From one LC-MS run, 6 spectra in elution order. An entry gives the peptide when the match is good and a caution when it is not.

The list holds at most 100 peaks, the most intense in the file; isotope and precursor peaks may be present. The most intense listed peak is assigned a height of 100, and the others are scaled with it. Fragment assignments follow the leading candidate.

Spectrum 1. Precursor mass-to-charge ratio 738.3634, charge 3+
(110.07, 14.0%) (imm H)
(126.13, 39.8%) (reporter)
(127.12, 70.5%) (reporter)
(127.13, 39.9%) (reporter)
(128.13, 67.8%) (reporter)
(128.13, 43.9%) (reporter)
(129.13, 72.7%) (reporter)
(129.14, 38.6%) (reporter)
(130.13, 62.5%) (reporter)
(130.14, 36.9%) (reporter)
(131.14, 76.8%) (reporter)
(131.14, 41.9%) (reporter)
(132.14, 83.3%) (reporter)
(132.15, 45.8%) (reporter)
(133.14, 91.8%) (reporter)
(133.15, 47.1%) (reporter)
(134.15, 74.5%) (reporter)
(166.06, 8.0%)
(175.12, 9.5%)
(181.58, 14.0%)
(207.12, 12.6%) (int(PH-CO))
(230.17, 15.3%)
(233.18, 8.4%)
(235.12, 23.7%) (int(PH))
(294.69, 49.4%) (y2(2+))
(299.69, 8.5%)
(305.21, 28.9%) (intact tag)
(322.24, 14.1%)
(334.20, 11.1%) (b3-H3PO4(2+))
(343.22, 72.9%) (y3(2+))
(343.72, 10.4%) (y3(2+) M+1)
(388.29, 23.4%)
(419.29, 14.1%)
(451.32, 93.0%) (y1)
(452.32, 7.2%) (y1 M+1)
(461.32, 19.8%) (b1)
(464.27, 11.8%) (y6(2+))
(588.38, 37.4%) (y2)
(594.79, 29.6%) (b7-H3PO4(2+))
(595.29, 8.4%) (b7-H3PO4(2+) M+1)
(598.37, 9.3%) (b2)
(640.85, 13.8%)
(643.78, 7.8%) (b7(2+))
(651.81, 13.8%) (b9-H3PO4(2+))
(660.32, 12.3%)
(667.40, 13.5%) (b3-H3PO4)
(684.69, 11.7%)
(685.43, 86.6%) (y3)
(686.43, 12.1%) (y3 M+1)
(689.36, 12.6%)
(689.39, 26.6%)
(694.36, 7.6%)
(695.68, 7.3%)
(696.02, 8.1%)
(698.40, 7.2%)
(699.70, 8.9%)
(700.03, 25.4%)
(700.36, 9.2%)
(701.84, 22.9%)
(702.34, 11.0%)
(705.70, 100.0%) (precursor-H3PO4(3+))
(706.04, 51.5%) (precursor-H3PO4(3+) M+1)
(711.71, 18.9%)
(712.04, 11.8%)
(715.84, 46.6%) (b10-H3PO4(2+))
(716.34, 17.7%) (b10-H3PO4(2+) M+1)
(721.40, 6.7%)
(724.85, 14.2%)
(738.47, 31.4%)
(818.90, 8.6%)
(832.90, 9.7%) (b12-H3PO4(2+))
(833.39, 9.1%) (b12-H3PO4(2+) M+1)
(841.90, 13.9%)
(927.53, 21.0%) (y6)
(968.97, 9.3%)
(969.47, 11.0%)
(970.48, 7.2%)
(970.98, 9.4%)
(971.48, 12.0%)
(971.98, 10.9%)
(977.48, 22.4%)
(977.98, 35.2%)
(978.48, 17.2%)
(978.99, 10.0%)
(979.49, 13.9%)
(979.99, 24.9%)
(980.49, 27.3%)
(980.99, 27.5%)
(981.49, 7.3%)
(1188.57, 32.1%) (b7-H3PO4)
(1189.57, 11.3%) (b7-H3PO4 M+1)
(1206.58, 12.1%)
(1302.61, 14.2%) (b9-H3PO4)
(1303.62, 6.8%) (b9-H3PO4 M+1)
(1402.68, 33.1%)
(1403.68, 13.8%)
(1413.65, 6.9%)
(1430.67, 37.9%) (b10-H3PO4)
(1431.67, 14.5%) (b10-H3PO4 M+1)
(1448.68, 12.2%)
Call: [TMTpro]-RHS[Phospho]YENDGGQPHK[TMTpro] (99%)
Calculated monoisotopic mass: 2212.0672 Da; Precursor error: +0.5 ppm; Bond coverage: 6 of 12; Protein match: Nuclear cap-binding protein subunit 1 (Ncbp1, Q3UYV9)

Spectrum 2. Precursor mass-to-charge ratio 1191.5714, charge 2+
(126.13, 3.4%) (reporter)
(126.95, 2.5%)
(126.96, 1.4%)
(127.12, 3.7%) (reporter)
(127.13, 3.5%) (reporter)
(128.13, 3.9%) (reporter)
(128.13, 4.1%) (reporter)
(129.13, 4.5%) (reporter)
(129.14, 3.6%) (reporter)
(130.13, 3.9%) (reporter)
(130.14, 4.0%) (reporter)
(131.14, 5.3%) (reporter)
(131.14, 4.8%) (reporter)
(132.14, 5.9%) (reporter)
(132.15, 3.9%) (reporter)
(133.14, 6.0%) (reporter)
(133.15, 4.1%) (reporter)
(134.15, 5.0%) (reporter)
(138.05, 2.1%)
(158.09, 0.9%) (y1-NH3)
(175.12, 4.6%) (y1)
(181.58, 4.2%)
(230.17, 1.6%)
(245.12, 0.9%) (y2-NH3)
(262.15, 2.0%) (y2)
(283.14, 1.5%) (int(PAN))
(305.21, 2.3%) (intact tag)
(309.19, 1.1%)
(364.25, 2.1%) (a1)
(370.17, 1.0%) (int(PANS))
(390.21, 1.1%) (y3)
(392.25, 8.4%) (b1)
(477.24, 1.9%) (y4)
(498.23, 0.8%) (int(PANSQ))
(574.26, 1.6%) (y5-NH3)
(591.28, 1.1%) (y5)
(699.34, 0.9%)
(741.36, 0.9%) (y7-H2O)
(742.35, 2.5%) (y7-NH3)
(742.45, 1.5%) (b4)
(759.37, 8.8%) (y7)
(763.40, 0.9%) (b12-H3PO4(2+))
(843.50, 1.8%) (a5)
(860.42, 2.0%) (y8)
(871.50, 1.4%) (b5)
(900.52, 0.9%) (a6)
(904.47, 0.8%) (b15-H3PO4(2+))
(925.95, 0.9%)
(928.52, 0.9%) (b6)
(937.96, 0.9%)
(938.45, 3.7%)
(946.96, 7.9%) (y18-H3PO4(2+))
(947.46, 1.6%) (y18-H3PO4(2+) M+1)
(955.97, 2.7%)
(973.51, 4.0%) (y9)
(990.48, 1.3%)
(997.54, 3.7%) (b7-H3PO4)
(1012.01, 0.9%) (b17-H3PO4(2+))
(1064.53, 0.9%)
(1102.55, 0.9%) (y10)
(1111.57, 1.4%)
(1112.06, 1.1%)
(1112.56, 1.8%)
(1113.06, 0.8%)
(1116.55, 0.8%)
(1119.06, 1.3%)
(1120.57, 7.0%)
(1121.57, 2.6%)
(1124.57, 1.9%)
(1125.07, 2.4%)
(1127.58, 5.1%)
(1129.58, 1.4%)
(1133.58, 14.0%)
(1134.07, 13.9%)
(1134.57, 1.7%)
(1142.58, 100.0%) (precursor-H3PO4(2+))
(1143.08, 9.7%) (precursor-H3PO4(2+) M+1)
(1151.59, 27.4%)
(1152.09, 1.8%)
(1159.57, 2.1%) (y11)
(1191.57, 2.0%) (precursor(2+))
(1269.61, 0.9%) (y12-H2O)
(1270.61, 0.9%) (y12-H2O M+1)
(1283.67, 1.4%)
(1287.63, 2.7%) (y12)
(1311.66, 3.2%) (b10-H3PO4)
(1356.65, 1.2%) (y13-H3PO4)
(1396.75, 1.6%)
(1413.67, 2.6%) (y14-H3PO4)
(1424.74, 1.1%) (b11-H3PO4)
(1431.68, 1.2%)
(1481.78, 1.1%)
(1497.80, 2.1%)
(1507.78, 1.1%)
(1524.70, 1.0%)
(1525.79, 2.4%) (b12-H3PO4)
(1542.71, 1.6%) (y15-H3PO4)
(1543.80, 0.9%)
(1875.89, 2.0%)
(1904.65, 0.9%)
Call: [TMTpro]-SPPREGS[Phospho]QGELTPANSQSR (99%)
Calculated monoisotopic mass: 2381.1297 Da; Precursor error: -0.6 ppm; Bond coverage: 15 of 18; Protein match: COP9 signalosome complex subunit 1 (Gps1, Q99LD4)

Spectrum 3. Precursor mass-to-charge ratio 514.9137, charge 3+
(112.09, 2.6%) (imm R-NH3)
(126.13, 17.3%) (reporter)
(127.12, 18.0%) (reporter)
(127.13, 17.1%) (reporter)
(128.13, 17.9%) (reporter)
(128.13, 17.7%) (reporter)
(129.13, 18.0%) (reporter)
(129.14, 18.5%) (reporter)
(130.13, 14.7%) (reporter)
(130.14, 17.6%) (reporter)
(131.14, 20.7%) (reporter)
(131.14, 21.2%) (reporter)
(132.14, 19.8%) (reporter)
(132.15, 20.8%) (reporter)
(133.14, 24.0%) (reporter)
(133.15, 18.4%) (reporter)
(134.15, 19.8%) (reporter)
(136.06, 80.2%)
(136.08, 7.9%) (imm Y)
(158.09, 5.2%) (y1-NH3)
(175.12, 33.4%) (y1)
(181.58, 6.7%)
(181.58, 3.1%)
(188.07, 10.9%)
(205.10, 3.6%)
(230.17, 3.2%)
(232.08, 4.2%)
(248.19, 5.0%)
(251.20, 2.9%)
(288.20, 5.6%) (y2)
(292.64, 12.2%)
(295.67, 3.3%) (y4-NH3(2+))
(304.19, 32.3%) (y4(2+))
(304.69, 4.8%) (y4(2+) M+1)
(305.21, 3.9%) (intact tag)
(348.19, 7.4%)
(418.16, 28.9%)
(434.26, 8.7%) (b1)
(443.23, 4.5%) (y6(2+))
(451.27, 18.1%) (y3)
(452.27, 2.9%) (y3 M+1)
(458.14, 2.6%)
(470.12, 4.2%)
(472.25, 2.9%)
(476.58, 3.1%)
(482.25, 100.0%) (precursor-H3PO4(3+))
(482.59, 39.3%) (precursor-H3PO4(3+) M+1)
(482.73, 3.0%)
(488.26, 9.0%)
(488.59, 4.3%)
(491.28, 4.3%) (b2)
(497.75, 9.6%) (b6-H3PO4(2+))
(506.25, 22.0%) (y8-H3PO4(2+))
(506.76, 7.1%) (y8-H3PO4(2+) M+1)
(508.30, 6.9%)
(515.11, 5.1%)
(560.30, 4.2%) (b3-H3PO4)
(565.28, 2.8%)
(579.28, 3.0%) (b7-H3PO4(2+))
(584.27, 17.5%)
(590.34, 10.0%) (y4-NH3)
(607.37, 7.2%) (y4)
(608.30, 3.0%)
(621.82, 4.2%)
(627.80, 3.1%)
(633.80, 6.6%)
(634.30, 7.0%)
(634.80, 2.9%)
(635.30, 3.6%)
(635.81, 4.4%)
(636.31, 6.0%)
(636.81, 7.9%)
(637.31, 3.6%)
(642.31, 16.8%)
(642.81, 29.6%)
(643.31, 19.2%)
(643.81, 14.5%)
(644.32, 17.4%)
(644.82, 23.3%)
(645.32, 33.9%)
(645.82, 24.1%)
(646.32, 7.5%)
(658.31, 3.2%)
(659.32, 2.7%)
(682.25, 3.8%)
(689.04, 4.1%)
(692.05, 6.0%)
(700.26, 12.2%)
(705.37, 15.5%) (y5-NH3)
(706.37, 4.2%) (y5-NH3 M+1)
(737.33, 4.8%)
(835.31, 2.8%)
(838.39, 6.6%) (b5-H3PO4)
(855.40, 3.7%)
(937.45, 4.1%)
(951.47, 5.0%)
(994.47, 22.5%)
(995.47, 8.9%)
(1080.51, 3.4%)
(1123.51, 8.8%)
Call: [TMTpro]-EGS[Phospho]YDRYLR (99%)
Calculated monoisotopic mass: 1541.7200 Da; Precursor error: -0.5 ppm; Bond coverage: 7 of 8; Protein match: Nuclear receptor coactivator 5 (Ncoa5, Q91W39)

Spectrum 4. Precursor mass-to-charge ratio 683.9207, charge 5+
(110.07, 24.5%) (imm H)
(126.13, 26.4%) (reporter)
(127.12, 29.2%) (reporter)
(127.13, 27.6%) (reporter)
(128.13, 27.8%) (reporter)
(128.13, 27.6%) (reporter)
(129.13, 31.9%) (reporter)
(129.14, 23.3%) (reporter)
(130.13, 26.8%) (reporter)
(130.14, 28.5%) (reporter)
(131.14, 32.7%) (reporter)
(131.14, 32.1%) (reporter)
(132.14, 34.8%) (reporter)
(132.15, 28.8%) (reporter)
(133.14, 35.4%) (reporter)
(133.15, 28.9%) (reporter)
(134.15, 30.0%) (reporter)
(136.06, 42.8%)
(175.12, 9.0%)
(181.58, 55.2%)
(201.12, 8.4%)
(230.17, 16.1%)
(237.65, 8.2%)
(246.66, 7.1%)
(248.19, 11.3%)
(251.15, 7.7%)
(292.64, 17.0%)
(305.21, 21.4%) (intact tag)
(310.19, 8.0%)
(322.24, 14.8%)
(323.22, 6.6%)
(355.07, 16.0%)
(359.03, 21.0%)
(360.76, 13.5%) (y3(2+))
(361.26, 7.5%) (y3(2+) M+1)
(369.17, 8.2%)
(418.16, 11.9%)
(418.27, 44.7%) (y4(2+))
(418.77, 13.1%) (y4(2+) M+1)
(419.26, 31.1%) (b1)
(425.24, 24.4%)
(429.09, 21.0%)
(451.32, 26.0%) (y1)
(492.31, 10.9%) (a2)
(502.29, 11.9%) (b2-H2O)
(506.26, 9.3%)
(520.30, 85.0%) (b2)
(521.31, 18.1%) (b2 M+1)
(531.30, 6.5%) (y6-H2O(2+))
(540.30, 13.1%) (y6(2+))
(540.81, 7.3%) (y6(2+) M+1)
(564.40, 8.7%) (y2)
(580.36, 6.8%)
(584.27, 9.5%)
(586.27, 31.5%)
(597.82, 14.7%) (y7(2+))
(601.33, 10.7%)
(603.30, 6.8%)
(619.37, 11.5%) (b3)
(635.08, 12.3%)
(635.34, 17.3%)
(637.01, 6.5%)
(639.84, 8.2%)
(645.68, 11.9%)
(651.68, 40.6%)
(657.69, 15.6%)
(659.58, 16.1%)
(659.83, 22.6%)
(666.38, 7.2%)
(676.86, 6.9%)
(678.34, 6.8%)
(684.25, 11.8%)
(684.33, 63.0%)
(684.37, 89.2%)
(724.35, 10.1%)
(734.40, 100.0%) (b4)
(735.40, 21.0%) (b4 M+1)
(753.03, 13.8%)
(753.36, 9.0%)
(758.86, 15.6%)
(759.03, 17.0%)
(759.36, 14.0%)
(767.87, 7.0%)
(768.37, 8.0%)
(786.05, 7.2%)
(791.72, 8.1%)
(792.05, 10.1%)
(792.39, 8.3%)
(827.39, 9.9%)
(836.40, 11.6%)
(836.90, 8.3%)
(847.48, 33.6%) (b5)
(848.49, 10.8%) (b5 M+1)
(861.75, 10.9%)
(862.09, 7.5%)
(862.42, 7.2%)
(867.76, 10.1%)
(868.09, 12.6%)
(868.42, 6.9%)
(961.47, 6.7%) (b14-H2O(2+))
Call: [TMTpro]-NTVDLVNTHHLHS[Phospho]SS[Phospho]DDEDDRLK[TMTpro] (60%); or [TMTpro]-NTVDLVNTHHLHS[Phospho]S[Phospho]SDDEDDRLK[TMTpro] (25%); or [TMTpro]-NTVDLVNTHHLHSS[Phospho]S[Phospho]DDEDDRLK[TMTpro] (15%)
The fragments leave the site open.
Protein match: Serine/threonine-protein phosphatase 6 regulatory subunit 1 (Ppp6r1, Q7TSI3)

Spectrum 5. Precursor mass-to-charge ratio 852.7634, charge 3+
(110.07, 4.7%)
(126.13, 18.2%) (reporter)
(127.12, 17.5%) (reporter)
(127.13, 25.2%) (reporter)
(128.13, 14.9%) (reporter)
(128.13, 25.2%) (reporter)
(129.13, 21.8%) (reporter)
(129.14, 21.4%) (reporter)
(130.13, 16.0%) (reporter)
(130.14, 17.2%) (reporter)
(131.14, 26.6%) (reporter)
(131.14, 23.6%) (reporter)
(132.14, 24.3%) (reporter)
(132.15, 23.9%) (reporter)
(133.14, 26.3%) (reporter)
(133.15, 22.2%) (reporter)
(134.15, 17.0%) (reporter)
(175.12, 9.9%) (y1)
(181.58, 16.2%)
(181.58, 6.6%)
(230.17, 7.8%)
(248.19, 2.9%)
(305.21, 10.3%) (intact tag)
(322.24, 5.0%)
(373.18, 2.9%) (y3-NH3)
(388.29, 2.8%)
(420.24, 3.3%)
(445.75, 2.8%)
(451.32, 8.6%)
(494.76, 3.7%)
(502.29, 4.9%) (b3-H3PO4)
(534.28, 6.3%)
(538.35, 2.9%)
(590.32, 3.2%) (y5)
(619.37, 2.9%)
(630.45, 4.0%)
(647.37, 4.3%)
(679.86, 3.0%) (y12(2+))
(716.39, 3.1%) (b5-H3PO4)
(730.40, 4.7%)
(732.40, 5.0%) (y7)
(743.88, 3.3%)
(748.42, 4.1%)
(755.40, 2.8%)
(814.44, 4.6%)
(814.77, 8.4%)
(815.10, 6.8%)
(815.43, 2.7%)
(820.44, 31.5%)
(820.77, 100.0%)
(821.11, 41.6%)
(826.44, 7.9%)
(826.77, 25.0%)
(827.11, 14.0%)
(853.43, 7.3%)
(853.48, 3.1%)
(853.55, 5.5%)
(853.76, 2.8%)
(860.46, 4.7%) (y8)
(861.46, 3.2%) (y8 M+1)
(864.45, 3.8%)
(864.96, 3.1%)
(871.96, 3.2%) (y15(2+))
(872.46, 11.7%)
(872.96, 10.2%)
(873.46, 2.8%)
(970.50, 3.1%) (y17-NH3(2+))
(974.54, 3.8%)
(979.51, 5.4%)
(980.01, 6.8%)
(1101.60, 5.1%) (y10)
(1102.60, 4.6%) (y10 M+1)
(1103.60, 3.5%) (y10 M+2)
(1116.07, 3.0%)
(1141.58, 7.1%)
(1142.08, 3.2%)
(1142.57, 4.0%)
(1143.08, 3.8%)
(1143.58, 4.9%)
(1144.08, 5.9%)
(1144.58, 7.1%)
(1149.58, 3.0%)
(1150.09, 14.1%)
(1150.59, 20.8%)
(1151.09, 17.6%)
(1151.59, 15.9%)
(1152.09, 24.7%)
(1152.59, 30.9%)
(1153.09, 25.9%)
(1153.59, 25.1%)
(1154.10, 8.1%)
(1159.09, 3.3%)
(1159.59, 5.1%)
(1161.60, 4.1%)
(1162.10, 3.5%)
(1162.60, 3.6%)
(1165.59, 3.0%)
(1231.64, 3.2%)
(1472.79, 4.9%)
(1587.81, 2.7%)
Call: [TMTpro]-GAS[Phospho]VDRDLQEQLQAASISQR (90%)
Calculated monoisotopic mass: 2555.2665 Da; Precursor error: +0.7 ppm; Bond coverage: 7 of 19; Protein match: Rho guanine nucleotide exchange factor TIAM1 (Tiam1, Q60610)

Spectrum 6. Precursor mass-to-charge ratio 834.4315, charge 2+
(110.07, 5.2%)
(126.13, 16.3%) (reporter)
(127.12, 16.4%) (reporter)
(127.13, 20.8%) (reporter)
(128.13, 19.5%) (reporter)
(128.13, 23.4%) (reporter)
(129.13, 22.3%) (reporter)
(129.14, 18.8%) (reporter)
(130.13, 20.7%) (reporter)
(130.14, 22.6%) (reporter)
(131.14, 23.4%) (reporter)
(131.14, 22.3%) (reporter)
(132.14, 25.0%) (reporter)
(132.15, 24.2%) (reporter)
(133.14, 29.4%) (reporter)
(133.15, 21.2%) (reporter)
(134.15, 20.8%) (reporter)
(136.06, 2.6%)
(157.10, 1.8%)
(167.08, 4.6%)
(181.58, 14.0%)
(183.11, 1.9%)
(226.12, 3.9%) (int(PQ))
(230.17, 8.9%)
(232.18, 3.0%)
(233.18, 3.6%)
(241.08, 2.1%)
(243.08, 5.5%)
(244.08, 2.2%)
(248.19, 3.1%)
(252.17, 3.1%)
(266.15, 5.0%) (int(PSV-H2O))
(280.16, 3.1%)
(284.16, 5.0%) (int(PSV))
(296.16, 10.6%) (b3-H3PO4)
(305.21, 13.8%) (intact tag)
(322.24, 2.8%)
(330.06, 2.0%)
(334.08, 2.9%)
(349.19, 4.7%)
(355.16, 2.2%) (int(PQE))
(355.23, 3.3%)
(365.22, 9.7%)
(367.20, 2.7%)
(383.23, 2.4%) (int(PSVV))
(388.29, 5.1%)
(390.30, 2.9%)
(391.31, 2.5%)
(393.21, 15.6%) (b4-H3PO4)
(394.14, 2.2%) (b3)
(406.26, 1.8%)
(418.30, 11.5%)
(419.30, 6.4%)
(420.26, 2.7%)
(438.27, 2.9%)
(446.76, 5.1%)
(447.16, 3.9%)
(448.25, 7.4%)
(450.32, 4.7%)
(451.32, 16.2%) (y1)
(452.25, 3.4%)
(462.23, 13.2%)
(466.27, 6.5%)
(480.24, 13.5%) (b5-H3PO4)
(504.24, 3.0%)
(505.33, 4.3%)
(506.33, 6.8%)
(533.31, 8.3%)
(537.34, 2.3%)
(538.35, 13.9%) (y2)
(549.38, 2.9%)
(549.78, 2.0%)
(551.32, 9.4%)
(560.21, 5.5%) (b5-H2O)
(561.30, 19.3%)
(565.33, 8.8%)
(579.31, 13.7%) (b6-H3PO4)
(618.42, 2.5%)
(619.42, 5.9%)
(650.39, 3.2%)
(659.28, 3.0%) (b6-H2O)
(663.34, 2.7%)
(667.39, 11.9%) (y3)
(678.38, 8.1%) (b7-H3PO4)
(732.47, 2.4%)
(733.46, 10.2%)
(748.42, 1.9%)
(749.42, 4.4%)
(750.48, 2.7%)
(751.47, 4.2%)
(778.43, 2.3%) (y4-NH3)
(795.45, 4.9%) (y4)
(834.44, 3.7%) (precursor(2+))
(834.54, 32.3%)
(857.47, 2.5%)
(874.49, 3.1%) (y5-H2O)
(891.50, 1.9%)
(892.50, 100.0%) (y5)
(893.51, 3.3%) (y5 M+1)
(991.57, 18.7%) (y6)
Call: [Acetyl]-ALS[Phospho]PSVVPQESK[TMTpro] (99%)
Calculated monoisotopic mass: 1666.8504 Da; Precursor error: -1.1 ppm; Bond coverage: 7 of 11; Protein match: tRNA-uridine aminocarboxypropyltransferase 1 (Dtwd1, Q9D8U7)

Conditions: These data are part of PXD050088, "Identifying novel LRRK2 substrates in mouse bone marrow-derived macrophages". The sample was taken from Mus musculus. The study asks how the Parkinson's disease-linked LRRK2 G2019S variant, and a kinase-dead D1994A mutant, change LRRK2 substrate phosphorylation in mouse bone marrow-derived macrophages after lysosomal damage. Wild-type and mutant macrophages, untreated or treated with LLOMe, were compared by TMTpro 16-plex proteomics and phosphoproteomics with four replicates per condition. Cells lysed in urea buffer, reduced, alkylated, digested with LysC and trypsin, TMTpro 16-plex labelled and pooled. Phosphopeptides enriched by sequential metal oxide affinity chromatography (SMOAC), basic reversed-phase fractionated, analysed on an Orbitrap Eclipse with HCD MS2 or SPS MS3. Experimental condition: material: bone marrow-derived macrophages. Protease: trypsin. The spectra come from Orbitrap Eclipse, and fragmentation was by HCD.